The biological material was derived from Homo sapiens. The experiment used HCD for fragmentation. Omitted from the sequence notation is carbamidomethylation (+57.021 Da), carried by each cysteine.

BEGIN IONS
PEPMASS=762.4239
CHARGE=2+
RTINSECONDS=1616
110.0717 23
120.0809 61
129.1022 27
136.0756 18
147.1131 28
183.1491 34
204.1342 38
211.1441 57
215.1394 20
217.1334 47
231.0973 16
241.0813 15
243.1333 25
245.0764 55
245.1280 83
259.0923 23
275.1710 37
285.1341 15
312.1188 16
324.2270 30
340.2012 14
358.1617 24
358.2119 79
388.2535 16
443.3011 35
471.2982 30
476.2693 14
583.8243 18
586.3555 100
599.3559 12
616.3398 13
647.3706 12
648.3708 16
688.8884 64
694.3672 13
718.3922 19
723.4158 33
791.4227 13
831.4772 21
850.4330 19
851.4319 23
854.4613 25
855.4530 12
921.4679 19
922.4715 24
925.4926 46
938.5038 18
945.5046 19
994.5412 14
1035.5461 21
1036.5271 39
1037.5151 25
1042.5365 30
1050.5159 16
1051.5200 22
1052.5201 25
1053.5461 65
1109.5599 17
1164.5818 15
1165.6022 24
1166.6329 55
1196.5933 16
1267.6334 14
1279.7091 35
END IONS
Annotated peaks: 110.0717: Imm-H; 120.0809: Imm-F; 129.1022: y1-H2O+; 147.1131: y1+; 183.1491: int(PL-CO); 204.1342: y2+; 211.1441: int(PL); 215.1394: int(TL); 217.1334: a2+; 245.1280: b2+; 275.1710: y3+; 324.2270: int(PLI); 340.2012: b3-H2O+; 358.2119: b3+; 388.2535: y4+; 443.3011: a4+; 471.2982: b4+; 583.8243: y11++; 586.3555: y6+; 599.3559: b5+; 616.3398: b11-H2O++; 688.8884: y13++; 723.4158: y7+; 854.4613: y8+; 921.4679: b8-NH3+; 925.4926: y9+; 1035.5461: b9+; 1036.5271: y10-NH3+; 1053.5461: y10+; 1166.6329: y11+; 1279.7091: y12+
Sequence: FPLIQAMHPTLAGK
Certainty: confident, 99%
Theoretical neutral mass: 1522.8330 Da
Mass error: +0.2 ppm
Neutral mass: 1522.833 Da
Order not shown by the fragments: none